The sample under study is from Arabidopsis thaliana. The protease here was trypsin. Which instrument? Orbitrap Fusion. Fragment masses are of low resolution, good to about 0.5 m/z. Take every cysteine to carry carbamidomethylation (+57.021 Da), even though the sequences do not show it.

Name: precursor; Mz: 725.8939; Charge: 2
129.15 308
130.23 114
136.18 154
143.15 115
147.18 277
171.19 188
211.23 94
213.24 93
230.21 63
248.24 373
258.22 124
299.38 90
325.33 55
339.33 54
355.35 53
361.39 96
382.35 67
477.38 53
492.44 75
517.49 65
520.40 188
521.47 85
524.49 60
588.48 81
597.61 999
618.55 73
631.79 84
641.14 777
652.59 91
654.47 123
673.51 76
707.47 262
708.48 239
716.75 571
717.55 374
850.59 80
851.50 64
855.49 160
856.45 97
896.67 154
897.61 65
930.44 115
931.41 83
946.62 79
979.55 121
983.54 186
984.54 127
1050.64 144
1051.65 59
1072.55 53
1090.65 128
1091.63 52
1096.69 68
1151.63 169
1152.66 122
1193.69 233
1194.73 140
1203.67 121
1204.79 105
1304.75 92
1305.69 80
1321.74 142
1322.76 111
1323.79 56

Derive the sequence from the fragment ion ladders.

With m/z 725.8939 and charge 2+, the precursor has a neutral mass of 1449.773 Da.

From a start of water plus a proton (19.018), the y ions read from the C-terminal end:
y1 147.18: +128.16 = K/Q
y2 248.24: +101.06 = T
y3 361.39: +113.15 = L/I
y4 524.49: +163.10 = Y
y 855.49: +331.00 = an open gap
y 983.54: +128.05 = K/Q
y 1096.69: +113.15 = L/I
y 1193.69: +97.00 = P
Mass difference, last y ion to MH+: 257.09 = tentatively A + W, or C(+57.02) + P, or E + K/Q, or R + T, order unknown

Start at 1.007 (a proton) and follow the b series from the N-terminus:
b2 171.19: +170.18 = tentatively A + V, or G + L/I, order unknown
b3 258.22: +87.03 = S
b4 355.35: +97.13 = P
b 1090.65: +735.30 = an open gap
b 1203.67: +113.02 = L/I
b 1304.75: +101.08 = T
MH+ - H2O - last b ion: 128.02 = K/Q

Reading, N- to C-terminus: {170.18}SPL(K/Q){331.00}YLT(K/Q) (unresolved stretches are given as masses). L stands for leucine or isoleucine, which have the same mass.

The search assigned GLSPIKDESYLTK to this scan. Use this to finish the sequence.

The gap of 170.18 is GL, calculated 170.106.
The gap of 331.00 is DES, calculated 331.102.
Whole peptide: calculated 1449.772 Da, measured 1449.773.

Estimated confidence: 99%
Matched peaks: {"129.15": "y1-H2O", "136.18": "Y immonium", "143.15": "a2", "147.18": "y1", "171.19": "b2", "248.24": "y2", "258.22": "b3", "355.35": "b4", "361.39": "y3", "492.44": "y8(2+)", "524.49": "y4", "597.61": "y10(2+)", "641.14": "y11(2+)", "716.75": "parent-H2O(2+)", "855.49": "y7", "856.45": "y7 M+1", "983.54": "y8", "984.54": "y8 M+1", "1072.55": "b10-H2O", "1090.65": "b10", "1091.63": "b10 M+1", "1096.69": "y9", "1193.69": "y10", "1194.73": "y10 M+1", "1203.67": "b11", "1204.79": "b11 M+1", "1304.75": "b12", "1305.69": "b12 M+1"}